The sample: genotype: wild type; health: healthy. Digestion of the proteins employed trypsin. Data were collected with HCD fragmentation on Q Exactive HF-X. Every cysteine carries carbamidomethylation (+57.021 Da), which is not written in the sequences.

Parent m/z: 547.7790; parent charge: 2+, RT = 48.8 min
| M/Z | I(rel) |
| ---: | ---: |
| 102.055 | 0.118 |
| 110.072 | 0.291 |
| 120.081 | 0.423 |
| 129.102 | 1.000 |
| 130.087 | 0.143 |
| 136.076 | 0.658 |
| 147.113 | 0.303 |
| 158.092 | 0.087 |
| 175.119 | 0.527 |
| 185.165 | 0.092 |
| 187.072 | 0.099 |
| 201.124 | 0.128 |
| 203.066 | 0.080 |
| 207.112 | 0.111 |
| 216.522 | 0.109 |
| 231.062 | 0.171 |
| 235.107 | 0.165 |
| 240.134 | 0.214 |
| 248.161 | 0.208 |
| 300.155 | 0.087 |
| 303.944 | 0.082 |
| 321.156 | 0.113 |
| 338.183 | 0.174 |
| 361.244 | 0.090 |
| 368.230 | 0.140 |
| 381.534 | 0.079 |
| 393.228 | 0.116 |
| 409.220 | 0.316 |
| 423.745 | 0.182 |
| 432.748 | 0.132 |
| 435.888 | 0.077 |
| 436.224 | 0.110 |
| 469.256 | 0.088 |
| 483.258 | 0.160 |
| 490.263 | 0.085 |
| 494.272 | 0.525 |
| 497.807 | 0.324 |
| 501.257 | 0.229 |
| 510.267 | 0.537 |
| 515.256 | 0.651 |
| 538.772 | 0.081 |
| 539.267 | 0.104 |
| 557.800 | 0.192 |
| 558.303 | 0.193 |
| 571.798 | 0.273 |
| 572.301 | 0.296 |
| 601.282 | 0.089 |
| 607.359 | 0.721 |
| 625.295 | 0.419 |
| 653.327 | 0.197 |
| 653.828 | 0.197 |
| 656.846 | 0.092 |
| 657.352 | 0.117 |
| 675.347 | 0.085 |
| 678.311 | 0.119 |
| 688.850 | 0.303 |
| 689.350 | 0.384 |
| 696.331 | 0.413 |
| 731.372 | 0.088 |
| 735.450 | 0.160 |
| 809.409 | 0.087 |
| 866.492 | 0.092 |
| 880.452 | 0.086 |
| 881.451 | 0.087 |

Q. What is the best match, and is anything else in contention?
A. DDEKLTAFR
Conf.: high

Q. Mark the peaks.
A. 175.12 (y1), 393.23 (y3), 494.27 (y4), 607.36 (y5), 735.45 (y6), 368.23 (y6(2+)), 432.75 (y7(2+)), 490.26 (y8(2+)), 231.06 (b2), 601.28 (b5), 158.09 (y1-NH3), 423.75 (y7-H2O(2+)), 203.07 (a2), 538.77 (precursor-H2O(2+)), 539.27 (precursor-NH3(2+)), 102.06 (immonium E), 120.08 (immonium F)
Likely also present: KRHEM(ox)PPHIYAIADTAYR (4+), giving 338.18 (y2), 409.22 (y3), 510.27 (y4), 625.30 (y5), 696.33 (y6), 880.45 (y8)